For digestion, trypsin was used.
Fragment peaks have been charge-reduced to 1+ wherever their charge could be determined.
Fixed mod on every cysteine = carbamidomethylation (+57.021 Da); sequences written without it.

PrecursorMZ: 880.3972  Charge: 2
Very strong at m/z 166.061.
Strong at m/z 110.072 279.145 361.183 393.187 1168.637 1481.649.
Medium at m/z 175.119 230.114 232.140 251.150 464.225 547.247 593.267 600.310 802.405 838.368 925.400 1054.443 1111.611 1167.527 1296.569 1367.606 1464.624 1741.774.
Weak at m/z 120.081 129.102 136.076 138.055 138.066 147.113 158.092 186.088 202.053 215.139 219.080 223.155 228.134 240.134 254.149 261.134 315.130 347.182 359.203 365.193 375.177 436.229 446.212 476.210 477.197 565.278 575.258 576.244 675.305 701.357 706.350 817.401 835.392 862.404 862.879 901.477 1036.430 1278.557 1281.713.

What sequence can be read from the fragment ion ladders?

A neutral mass of 1758.780 Da follows from the precursor at m/z 880.3972 with charge 2+.

y ladder as read from the C-terminus, with water plus a proton (19.018) as the base:
y1 175.119: +156.101 = R
y2 232.140: +57.021 = G
y3 361.183: +129.043 = E
y4 476.210: +115.027 = D
y5 547.247: +71.037 = A
y6 675.305: +128.058 = Q
y7 838.368: +163.063 = Y
y8 925.400: +87.032 = S
y9 1054.443: +129.043 = E
y10 1167.527: +113.084 = L/I
y11 1296.569: +129.042 = E
y12 1367.606: +71.037 = A
y13 1481.649: +114.043 = N
MH+ exceeds the last y ion by 278.14, corresponding to a stretch that the mass alone does not identify

The b series goes from the N-terminus, and its starting value is a proton (1.007):
b1 166.061: +165.054 = H with the terminal +27.99
b2 279.145: +113.084 = L/I
b3 393.187: +114.042 = N
b4 464.225: +71.038 = A
b5 593.267: +129.042 = E
b6 706.350: +113.083 = L/I
b7 835.392: +129.042 = E

The sequence assigned to this spectrum is (+27.99)-HLNAELESYQADEGR, and its computed mass is 1758.781 Da. The mass differences alone cannot distinguish L from I.

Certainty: strong
Interpreted peaks: [(110.072, "imm(H)"), (136.076, "imm(Y)"), (138.066, "a1"), (158.092, "y1-NH3"), (166.061, "b1"), (175.119, "y1"), (186.088, "NA internal"), (228.134, "LN internal"), (232.140, "y2"), (251.150, "a2"), (261.134, "b2-H2O"), (279.145, "b2"), (315.130, "NAE internal"), (361.183, "y3"), (365.193, "a3"), (375.177, "b3-H2O"), (393.187, "b3"), (436.229, "a4"), (446.212, "b4-H2O"), (464.225, "b4"), (476.210, "y4"), (547.247, "y5"), (575.258, "b5-H2O"), (576.244, "b5-NH3"), (593.267, "b5"), (675.305, "y6"), (706.350, "b6"), (835.392, "b7"), (838.368, "y7"), (925.400, "y8"), (1036.430, "y9-H2O"), (1054.443, "y9"), (1167.527, "y10"), (1278.557, "y11-H2O"), (1296.569, "y11"), (1367.606, "y12"), (1464.624, "y13-NH3"), (1481.649, "y13")]